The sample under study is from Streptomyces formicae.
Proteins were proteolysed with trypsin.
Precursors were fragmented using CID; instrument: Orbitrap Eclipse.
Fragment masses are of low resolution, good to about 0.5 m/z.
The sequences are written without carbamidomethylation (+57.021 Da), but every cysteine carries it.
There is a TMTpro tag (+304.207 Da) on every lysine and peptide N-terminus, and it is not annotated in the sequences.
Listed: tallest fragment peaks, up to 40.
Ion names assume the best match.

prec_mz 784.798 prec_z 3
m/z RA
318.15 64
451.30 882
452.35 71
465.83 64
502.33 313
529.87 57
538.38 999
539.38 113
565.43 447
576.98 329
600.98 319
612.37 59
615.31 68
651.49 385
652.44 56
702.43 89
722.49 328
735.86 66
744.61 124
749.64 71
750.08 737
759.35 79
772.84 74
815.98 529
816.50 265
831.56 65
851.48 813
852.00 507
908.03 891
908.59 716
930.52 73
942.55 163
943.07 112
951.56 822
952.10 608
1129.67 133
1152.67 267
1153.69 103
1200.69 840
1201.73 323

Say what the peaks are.
451.30 (y(1)), 538.38 (y(2)), 651.49 (y(3)), 722.49 (y(4)), 1152.67 (y(8)), 576.98 (y(8)^2+), 612.37 (y(9)^2+), 831.56 (b(5)), 930.52 (b(6)), 465.83 (b(6)^2+), 529.87 (b(7)^2+), 1129.67 (b(8)), 565.43 (b(8)^2+), 1200.69 (b(9)), 600.98 (b(9)^2+), 759.35 (b(12)^2+), 815.98 (b(13)^2+), 851.48 (b(14)^2+), 908.03 (b(15)^2+), 951.56 (b(16)^2+), 942.55 (b(16)-H2O^2+), 452.35 (y(1) isotope), 539.38 (y(2) isotope), 652.44 (y(3) isotope), 1153.69 (y(8) isotope), 1201.73 (b(9) isotope)

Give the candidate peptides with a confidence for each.
1. LVGEQVQAAPYGIAISK - 0.99

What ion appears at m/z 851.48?
Ion: b(14)^2+. m/z: 851.48. Corresponds to the first 14 residues (LVGEQVQAAPYGIA), charge 2+.